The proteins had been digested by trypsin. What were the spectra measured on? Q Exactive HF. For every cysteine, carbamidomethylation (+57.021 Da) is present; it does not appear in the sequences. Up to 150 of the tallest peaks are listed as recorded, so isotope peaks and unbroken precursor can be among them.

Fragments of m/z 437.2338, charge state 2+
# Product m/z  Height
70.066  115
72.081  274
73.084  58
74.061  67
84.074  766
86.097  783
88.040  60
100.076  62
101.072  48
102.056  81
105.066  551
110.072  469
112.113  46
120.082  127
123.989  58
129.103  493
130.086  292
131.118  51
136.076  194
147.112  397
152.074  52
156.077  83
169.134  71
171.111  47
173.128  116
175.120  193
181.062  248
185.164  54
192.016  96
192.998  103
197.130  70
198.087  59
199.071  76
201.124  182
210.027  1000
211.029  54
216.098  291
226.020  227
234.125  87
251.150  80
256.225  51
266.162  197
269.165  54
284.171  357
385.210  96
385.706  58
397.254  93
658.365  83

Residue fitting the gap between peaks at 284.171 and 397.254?
The residue matching the gap of 113.083 is leucine or isoleucine (L/I), residue mass 113.084.

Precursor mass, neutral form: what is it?
Taking the proton mass 1.00728 off the m/z and then multiplying by 2 gives 872.453 Da.

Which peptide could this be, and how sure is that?
SQNFLHK (0.98)

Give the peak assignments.
147.112 y1, 284.171 y2, 397.254 y3, 658.365 y5, 216.098 b2, 129.103 y1-H2O, 130.086 y1-NH3, 266.162 y2-H2O, 198.087 b2-H2O, 199.071 b2-NH3, 86.097 imm(L/I), 110.072 imm(H), 120.082 imm(F)

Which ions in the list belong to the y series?
y1, y2, y3 and y5.

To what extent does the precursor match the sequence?
Compared with the calculated m/z (437.2325), the error amounts to +3.0 ppm.

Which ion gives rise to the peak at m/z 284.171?
The annotation at m/z 284.171 is y2, which stands for the last 2 residues (HK), charge 1+.

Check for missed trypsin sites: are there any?
No missed cleavages.